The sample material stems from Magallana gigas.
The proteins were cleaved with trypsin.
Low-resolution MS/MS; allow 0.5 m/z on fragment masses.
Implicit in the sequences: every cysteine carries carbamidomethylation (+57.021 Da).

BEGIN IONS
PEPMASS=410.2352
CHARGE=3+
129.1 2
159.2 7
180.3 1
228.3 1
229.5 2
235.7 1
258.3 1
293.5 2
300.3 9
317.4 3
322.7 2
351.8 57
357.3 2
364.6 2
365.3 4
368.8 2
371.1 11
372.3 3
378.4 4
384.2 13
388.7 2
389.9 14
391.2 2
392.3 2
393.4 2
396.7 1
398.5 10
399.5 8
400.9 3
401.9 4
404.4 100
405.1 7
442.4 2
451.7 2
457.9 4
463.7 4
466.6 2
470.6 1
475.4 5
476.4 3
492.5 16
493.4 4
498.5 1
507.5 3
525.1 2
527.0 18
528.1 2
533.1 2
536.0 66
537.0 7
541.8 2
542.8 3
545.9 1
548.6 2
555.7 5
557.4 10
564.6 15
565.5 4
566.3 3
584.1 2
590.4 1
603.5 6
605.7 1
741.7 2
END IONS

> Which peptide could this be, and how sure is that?
TGSGGKPGEVVIK
P(correct): 99%
Competing matches: none found

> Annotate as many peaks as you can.
b2 159.2, y7²⁺ or y12-NH3³⁺ 371.1, parent-H2O³⁺ 404.4, y10²⁺ 492.5, y11-H2O²⁺ 527.0, y11²⁺ 536.0, b12²⁺ 541.8, y12²⁺ 564.6